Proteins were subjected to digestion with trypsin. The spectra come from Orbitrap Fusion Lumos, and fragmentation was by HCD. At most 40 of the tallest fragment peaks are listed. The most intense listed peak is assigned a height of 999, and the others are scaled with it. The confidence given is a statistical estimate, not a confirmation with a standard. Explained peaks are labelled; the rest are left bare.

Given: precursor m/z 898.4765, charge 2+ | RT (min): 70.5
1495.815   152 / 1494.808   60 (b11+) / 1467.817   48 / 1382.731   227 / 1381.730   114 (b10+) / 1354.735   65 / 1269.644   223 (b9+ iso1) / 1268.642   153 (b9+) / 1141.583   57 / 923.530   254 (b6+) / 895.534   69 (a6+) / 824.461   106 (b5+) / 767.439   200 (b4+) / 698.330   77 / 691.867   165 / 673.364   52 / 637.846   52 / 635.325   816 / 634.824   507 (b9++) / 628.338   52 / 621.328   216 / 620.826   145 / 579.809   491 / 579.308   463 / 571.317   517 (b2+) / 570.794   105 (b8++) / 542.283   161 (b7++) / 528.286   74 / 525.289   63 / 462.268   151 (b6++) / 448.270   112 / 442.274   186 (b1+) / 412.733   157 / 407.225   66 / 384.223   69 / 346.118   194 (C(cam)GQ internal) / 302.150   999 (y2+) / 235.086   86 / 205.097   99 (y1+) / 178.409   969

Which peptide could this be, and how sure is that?
1) (tmtpro)-HEPVGVC(cam)GQIIPW 0.99

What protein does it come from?
Aldehyde dehydrogenase X, mitochondrial (ALDH1B1, P30837), residues 173 to 185; number of other genes with the same peptide: 1.